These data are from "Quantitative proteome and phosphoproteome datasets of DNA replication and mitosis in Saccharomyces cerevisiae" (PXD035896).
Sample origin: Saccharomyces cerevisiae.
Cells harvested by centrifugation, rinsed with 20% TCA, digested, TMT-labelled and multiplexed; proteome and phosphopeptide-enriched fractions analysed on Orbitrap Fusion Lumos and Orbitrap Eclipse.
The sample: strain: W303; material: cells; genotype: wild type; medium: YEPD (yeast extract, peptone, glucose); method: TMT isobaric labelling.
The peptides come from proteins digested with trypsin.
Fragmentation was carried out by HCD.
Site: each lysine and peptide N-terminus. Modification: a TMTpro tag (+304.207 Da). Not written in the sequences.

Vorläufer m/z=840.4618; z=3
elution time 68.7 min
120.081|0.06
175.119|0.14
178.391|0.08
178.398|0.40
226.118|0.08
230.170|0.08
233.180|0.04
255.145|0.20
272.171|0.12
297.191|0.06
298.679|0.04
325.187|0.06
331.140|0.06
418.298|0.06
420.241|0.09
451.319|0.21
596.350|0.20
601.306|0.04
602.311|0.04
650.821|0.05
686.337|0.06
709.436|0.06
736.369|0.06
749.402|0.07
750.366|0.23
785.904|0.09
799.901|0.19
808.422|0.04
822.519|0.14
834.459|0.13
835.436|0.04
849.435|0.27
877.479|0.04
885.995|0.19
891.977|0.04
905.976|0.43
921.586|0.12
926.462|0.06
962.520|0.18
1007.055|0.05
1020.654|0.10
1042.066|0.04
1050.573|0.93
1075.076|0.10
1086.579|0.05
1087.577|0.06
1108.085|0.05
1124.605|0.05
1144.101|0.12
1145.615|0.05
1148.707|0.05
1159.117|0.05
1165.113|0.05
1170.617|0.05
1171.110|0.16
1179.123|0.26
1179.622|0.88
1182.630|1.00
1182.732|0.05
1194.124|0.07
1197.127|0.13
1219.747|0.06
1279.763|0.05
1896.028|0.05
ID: none found
Neutral mass: 2518.364 Da